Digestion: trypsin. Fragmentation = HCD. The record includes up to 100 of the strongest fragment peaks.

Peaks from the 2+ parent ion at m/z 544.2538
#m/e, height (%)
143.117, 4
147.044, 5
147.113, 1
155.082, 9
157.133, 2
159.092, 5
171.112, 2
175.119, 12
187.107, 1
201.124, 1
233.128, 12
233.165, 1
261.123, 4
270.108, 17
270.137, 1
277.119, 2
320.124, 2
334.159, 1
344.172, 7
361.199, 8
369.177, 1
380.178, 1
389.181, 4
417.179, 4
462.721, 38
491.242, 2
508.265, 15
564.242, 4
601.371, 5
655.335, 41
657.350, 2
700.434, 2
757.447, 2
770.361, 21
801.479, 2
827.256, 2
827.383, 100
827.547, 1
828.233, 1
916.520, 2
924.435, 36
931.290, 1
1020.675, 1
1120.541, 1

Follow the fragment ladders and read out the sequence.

At charge 2+, a precursor m/z of 544.2538 gives a neutral mass of 1086.493 Da.

From the C-terminus, the y series, with water plus one proton (19.018) as its origin:
y1 175.119: +156.101 = R
y2 361.199: +186.080 = W
y3 508.265: +147.066 = F
y4 655.335: +147.070 = F
y5 770.361: +115.026 = D
y6 827.383: +57.022 = G
y7 924.435: +97.052 = P
What is left from the last y ion to MH+: 163.07 = Y

So the match is YPGDFFWR, and its mass works out to 1086.492 Da.

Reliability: 0.99
Peak labels:
827.383: y6
655.335: y4
462.721: y7^2
924.435: y7
770.361: y5
270.108: int(PGD)
508.265: y3
233.128: a2
175.119: y1
155.082: int(PG)
361.199: y2
344.172: y2-NH3
159.092: imm(W)
417.179: int(PGDF)
564.242: int(PGDFF)
261.123: b2
491.242: y3-NH3
320.124: int(GDF)